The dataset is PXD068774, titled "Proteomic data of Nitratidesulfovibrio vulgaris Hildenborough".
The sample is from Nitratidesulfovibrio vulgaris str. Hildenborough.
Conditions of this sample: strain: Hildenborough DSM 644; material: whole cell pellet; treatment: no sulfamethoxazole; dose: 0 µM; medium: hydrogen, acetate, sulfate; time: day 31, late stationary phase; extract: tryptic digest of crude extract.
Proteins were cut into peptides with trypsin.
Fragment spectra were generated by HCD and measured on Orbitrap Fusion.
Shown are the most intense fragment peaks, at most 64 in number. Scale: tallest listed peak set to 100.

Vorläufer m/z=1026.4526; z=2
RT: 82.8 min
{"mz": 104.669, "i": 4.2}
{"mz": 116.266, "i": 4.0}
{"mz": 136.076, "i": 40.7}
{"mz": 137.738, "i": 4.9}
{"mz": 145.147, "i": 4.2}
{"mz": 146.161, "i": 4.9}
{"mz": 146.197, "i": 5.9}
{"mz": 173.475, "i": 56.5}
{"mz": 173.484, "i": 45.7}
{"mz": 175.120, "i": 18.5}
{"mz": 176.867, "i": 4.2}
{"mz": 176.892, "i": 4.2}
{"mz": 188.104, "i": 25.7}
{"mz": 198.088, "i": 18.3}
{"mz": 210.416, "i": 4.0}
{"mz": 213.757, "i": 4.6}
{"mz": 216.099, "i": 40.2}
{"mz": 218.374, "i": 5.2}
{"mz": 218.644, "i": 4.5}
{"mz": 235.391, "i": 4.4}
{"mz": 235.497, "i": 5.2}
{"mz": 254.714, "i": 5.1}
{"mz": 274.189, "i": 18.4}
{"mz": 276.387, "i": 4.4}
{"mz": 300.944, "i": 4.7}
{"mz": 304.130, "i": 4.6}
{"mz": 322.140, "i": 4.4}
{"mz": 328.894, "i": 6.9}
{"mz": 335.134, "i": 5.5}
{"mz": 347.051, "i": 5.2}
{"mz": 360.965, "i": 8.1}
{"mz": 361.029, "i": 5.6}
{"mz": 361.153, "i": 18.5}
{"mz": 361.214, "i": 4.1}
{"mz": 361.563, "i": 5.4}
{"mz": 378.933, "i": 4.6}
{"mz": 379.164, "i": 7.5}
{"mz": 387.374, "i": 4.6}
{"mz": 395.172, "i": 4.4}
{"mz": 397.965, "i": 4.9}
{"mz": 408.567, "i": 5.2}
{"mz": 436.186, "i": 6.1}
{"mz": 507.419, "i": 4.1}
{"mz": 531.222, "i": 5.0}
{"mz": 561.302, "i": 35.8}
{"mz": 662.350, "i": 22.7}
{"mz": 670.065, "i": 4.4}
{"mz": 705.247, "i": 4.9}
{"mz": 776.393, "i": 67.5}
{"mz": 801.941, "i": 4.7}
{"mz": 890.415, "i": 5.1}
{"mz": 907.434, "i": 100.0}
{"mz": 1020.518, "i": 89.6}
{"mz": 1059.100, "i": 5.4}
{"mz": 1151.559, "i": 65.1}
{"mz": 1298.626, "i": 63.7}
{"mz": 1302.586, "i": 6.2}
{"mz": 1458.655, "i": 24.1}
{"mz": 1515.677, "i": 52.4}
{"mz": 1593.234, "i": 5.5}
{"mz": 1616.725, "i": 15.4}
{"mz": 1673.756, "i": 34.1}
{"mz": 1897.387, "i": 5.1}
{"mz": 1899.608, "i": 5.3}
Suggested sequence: NTYGTGC(+57.02)FMLMNTGTEVR, 99%
Chemical formula: C85H134N24O29S3
Error: -0.2 ppm
Share of listed intensity explained: 72%
Backbone bonds with an ion: 14 of 17
Source protein: Glycerol kinase (glpK, Q726H4)
Residues: 261-278
Taxon: Nitratidesulfovibrio vulgaris
Precursor neutral mass: 2050.891 Da
Order not fixed by the main ion series: N1-T2, G14-E16
Peak labels:
136.076 → immonium Y
175.120 → y1
188.104 → a2
198.088 → b2-18
216.099 → b2
274.189 → y2
304.130 → int(TYG-18)
322.140 → int(TYG)
361.153 → b3-18
379.164 → b3
436.186 → b4
561.302 → y5
662.350 → y6
776.393 → y7
890.415 → y8-17
907.434 → y8
1020.518 → y9
1151.559 → y10
1298.626 → y11
1458.655 → y12
1515.677 → y13
1616.725 → y14
1673.756 → y15